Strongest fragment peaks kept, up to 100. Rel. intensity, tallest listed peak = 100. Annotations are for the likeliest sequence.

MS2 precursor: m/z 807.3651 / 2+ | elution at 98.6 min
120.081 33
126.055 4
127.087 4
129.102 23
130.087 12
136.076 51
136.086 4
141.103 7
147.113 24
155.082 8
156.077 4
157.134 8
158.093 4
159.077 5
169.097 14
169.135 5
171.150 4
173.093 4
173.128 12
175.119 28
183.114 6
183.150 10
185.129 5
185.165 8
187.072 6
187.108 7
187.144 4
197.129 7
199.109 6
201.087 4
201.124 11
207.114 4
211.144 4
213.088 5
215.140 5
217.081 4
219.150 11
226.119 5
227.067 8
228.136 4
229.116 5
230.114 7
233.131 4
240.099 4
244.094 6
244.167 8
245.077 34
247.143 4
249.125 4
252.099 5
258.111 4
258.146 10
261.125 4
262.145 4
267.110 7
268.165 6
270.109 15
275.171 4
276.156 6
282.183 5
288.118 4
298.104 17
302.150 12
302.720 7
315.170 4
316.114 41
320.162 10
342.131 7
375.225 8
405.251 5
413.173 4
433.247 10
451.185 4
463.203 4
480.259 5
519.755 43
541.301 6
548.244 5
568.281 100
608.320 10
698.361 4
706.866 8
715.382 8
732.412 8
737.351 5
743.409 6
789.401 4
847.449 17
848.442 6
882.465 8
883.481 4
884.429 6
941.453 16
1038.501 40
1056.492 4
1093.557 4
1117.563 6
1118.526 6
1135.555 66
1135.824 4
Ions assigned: y10++ = 568.281, y10 = 1135.555, Y immonium = 136.076, y9++ = 519.755, b3 = 316.114, y9 = 1038.501, b2 = 245.077, F immonium = 120.081, y1 = 175.119, b3-H2O = 298.104, y8 = 941.453, int(PGF) = 302.150, y5 = 608.320, int(PG) = 155.082, b2-H2O = 227.067, int(EQ-CO) = 230.114, y7 = 884.429, int(DA) = 187.072, y10-NH3 = 1118.526, int(GT) = 159.077, y4 = 480.259, y6 = 737.351, int(EQ-H2O) = 240.099, a3 = 288.118, int(EQ) = 258.111, int(YP-CO) = 233.131, int(YP) = 261.125, int(TF) = 249.125, a2 = 217.081, int(PG-CO) = 127.087, y1-NH3 = 158.093
Proposed peptide: EDAYPPGFEQGTFR
Match probability: 99%
Lower-ranked matches: none
Molecular formula: C73H100N18O24
Bond coverage: 10 of 13
From protein: Peptidase S28 (pcp-3, O02252)
Taxon: Caenorhabditis elegans
Neutral mass: 1612.716 Da
Residues the ladder does not order: E1-D2, G11-F13

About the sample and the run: Species listed for the study: Caenorhabditis elegans and Homo sapiens. Digest: trypsin. Acquisition: HCD on Q Exactive HF.